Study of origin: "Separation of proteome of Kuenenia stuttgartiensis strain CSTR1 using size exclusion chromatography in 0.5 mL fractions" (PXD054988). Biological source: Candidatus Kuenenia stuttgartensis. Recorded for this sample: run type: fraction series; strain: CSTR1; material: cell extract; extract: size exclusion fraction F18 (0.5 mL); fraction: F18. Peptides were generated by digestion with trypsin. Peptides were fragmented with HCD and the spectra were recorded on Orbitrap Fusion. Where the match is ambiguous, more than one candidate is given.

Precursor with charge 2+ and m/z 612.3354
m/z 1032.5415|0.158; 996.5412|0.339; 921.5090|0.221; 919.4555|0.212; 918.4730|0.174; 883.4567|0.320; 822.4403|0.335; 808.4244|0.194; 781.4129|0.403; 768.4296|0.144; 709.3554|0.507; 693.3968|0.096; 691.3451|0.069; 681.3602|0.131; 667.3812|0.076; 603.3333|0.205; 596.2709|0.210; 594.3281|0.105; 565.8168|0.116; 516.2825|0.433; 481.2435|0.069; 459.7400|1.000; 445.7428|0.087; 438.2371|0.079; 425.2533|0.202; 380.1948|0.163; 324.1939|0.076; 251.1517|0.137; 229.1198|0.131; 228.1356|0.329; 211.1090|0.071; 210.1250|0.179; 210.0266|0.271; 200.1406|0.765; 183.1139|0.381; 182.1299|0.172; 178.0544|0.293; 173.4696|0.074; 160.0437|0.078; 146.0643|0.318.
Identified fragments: y4 = 425.2533, y6 +LE = 667.3812, y7 +T = 768.4296, y8 +D = 883.4567, y9 +I = 996.5412, b2 +QV = 228.1356, b2-H2O = 210.1250, b2-NH3 = 211.1090, b3-NH3 = 324.1939, b4-H2O = 438.2371, b7-H2O = 781.4129, b8-H2O = 918.4730, b8-NH3 = 919.4555, b8-H2O²⁺ = 459.7400, b9-NH3 = 1032.5415, b9-H2O²⁺ = 516.2825, b10-H2O²⁺ = 565.8168, a2 = 200.1406, p-H2O²⁺ = 603.3333, int ID = 229.1198, int HL = 251.1517, int LEH = 380.1948, int TLEH = 481.2435
Possible peptides:
1) QVIDTLEHLVG (confidence 99%)
Elemental formula: C54H90N14O18 | Monoisotopic mass: 1222.6558 Da | Bond coverage: 5 of 10 | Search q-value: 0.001 | Protein's organism: Kuenenia stuttgartiensis | Cleavage: one end was not made by the enzyme